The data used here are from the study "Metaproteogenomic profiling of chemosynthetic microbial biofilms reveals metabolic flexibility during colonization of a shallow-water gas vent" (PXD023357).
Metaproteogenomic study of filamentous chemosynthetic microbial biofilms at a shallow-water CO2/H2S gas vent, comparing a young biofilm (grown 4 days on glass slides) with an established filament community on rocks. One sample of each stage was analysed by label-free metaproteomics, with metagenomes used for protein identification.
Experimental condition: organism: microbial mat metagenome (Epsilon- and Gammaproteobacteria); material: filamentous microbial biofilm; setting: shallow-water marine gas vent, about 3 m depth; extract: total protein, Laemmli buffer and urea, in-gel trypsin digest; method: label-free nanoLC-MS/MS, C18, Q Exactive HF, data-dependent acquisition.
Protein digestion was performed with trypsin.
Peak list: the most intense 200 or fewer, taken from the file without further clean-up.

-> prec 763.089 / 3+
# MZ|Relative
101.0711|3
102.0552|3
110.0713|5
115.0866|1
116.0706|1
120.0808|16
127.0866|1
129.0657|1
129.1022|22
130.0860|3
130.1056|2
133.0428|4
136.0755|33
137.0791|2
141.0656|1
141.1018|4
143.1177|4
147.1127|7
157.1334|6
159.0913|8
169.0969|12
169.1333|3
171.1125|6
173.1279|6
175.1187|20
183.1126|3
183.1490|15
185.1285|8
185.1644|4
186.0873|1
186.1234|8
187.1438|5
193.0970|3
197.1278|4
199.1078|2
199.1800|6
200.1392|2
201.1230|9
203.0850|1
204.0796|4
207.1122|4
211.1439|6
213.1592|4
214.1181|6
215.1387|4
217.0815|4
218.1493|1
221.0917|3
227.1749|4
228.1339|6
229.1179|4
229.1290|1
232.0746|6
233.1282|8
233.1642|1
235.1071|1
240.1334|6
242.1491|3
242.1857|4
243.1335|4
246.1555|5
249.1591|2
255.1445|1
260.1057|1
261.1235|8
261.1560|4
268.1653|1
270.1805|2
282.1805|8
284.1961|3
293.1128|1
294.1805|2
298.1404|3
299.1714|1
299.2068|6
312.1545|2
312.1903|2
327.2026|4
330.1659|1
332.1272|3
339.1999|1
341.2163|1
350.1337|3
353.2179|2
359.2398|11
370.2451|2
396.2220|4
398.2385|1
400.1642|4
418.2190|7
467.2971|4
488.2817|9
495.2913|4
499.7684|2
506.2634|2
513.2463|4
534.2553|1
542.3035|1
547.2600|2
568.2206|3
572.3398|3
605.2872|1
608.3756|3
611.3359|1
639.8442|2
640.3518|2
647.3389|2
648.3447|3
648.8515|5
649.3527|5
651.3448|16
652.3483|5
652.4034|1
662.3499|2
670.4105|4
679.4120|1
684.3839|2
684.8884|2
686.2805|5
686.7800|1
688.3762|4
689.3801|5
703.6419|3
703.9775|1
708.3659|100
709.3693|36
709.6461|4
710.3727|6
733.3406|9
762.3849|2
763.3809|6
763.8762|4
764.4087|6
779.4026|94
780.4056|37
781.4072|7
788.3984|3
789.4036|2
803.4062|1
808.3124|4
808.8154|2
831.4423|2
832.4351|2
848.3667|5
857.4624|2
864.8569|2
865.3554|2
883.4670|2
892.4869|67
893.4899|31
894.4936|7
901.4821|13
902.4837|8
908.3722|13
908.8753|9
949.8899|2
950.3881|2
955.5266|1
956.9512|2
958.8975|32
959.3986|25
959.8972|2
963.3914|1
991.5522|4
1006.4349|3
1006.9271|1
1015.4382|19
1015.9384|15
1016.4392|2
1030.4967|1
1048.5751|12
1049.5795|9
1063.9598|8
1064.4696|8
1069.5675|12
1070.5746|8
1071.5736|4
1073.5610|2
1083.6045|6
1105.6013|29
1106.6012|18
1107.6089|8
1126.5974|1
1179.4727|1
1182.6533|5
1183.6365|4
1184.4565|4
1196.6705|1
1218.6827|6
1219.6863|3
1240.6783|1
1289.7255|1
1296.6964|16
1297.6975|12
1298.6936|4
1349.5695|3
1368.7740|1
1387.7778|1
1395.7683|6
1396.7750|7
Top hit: LKIDTVC[+57.0215]APALGGVLAGYELAR, 50%; or IKIDTVC[+57.0215]APALGGVLAGYELAR, 50%
Fragment assignments for the leading candidate:
internal-AG-CO 101.07
immonium E 102.06
internal-AG 129.07
immonium C(cam) 133.04
immonium Y 136.08
immonium Y 13C 137.08
internal-AP-CO 141.10
internal-LG-CO 143.12
internal-AL-CO 157.13
internal-AP 169.10
b3-H2O++ 169.13
internal-LG 171.11
internal-TV-CO 173.13
y1+ 175.12
internal-TV-H2O 183.11
internal-AL 185.13
internal-VL-CO 185.16
internal-GY-CO 193.10
internal-TV 201.12
internal-C[+57.0215]A-CO 204.08
internal-VL 213.16
internal-GGV 214.12
internal-EL-CO 215.14
internal-DT 217.08
internal-GY 221.09
internal-LGG 228.13
internal-ID 229.12
y2-NH3+ 229.13
internal-C[+57.0215]A 232.07
internal-APA 240.13
internal-ALG 242.15
b2+ 242.19
internal-EL 243.13
y2+ 246.16
internal-VC[+57.0215] 260.11
internal-GVL 270.18
internal-PAL 282.18
internal-VLA 284.20
internal-YE 293.11
internal-ALGG 299.17
internal-IDT-H2O 312.15
internal-LGGV 327.20
internal-IDT 330.17
internal-PALG 339.20
internal-GVLA 341.22
internal-GYE 350.13
internal-APAL 353.22
y3+ 359.24
internal-PALGG 396.22
internal-C[+57.0215]APA 400.16
y4+ 488.28
internal-PALGGV 495.29
b9++ 499.77
b12-H2O++ 611.34
b13-H2O++ 639.84
b13-H2O++ 13C 640.35
b13++ 648.85
b13++ 13C 649.35
y5+ 651.34
y5+ 13C 652.35
b6-H2O+ 652.40
b6+ 670.41
y14-H2O++ 684.89
b14-H2O++ 689.38
y6+ 708.37
y6+ 13C 709.37
y6+ 13C2 710.37
y7+ 779.40
y7+ 13C 780.41
y7+ 13C2 781.41
b8-H2O+ 883.47
y8+ 892.49
y8+ 13C 893.49
y8+ 13C2 894.49
b8+ 901.48
b8+ 13C 902.48
y9+ 991.55
y10+ 1048.58
y10+ 13C 1049.58
b10+ 1069.57
b10+ 13C 1070.57
b10+ 13C2 1071.57
y11+ 1105.60
y11+ 13C 1106.60
y11+ 13C2 1107.61
b11+ 1182.65
y12+ 1218.68
y12+ 13C 1219.69
y13+ 1289.73
b13+ 1296.70
b13+ 13C 1297.70
b13+ 13C2 1298.69
b14+ 1395.77
b14+ 13C 1396.78